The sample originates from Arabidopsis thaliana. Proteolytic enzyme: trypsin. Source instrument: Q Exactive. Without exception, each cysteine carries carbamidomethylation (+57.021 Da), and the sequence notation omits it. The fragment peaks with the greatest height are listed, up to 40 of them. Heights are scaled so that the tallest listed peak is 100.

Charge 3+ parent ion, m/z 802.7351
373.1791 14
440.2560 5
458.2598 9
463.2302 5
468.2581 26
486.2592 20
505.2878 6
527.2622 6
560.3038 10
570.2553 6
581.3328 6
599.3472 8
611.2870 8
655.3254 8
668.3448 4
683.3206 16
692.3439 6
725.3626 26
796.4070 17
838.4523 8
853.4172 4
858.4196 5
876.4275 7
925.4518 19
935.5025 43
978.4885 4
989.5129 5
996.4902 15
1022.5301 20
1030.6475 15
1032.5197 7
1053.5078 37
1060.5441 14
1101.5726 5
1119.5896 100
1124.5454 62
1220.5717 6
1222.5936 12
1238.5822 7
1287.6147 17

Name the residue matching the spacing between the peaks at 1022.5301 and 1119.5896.
A gap of 97.0595 fits proline (P), residue mass 97.0528.

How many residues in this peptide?
It has 23 residues.

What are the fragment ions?
b8++ 463.2302; y9++ 468.2581; y5 505.2878; b10++ 527.2622; y11++ 560.3038; a6 655.3254; y6 668.3448; b6 683.3206; y7 725.3626; b7 796.4070; y8 838.4523; b8 925.4518; y9 935.5025; b9-H2O 978.4885; b10-CH4SO 989.5129; b9 996.4902; y10 1022.5301; b10 1053.5078; b11-CH4SO 1060.5441; y11-H2O 1101.5726; y11 1119.5896; b11 1124.5454; b12 1287.6147

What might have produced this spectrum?
AVHDM(ox)IIEAGAYPSPLGYGGFPK (0.99)

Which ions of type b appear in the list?
b6, b7, b8, b9, b10, b11 and b12.

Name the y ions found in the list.
y5, y6, y7, y8, y9, y10 and y11.

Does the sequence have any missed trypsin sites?
There are none.